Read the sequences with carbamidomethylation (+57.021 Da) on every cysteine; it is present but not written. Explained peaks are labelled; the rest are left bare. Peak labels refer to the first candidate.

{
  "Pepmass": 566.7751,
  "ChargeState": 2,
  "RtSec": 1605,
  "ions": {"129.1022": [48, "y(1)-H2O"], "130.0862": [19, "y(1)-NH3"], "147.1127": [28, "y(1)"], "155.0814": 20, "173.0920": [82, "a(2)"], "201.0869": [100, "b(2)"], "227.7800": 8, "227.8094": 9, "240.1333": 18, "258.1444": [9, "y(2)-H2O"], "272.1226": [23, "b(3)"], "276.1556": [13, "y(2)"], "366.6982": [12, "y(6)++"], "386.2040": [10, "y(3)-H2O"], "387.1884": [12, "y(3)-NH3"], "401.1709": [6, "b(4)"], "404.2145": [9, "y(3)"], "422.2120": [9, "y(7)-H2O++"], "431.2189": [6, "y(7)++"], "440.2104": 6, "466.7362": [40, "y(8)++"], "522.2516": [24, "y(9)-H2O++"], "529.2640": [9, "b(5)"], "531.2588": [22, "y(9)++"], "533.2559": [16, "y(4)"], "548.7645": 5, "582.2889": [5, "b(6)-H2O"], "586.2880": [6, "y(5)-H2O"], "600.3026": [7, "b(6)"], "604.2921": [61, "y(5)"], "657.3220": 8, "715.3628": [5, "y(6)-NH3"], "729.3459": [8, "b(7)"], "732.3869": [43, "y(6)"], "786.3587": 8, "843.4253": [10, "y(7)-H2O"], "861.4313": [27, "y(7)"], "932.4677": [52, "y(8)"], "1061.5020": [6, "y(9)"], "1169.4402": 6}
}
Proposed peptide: AEAEKAEQEK, probability 0.99
Backbone bonds with an ion: 9 of 9
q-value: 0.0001
Protein: WASH complex subunit 2 (Washc2, Q6PGL7)
Organism: Mus musculus
Measured neutral mass: 1131.536 Da
Residues the ladder does not order: none

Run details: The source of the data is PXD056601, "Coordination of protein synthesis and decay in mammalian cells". Organism(s): Mus musculus. Protease: trypsin. Fragmentation was carried out by HCD, with Orbitrap Exploris 480 as the instrument.